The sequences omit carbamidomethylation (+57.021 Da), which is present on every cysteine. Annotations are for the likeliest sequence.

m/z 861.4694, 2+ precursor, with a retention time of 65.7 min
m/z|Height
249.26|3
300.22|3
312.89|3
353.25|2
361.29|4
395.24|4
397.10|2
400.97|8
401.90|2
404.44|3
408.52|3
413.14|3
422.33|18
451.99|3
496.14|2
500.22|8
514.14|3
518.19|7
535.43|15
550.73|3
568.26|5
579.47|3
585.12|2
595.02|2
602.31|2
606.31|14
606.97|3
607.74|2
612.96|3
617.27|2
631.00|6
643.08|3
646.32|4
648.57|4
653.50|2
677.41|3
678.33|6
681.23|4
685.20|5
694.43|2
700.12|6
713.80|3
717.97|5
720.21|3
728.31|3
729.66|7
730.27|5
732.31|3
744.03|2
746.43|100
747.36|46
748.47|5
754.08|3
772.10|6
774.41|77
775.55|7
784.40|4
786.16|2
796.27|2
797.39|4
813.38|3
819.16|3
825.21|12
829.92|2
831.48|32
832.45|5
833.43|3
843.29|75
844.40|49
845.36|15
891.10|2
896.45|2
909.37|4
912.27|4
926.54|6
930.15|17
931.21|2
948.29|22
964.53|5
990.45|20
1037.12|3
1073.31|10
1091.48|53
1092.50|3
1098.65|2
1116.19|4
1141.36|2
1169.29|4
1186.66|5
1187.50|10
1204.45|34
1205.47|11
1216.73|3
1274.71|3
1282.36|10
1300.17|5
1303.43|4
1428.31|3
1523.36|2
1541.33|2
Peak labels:
  400.97 b4-H2O
  401.90 b4-H2O 13C
  422.33 y3
  500.22 b5-H2O
  535.43 y4
  606.31 y5
  677.41 y6
  732.31 b7
  774.41 y7
  775.55 y7 13C
  843.29 b8-H2O
  844.40 b8-H2O 13C
  930.15 b9-H2O
  931.21 b9-H2O 13C
  948.29 b9
  990.45 y9
  1091.48 y10
  1092.50 y10 13C
  1186.66 y11-H2O
  1187.50 b12
  1204.45 y11
  1205.47 y11 13C
  1282.36 b13-H2O
Proposed peptide: EASMVITESPAALQLR(+6.02), probability 99%
Modifications: a heavy SILAC label on R16
Calculated monoisotopic mass: 1720.9125 Da
Explained intensity: 50%
From protein: Stomatin (Stom, P54116)
Location: 236-251
Taxon: Mus musculus

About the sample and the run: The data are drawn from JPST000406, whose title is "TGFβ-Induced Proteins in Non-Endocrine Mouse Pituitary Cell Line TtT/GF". Organism: Mus musculus. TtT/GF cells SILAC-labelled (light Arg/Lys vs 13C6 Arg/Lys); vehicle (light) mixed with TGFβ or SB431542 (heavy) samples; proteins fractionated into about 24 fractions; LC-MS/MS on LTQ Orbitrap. The sample: strain: TtT/GF; material: cultured cells; silac mix: vehicle (light) and SB431542 TGFβ receptor I inhibitor (heavy); fraction: fraction 3. Protein digestion was performed with trypsin. Data acquired on LTQ Orbitrap. Expect fragment mass errors of up to 0.5 m/z.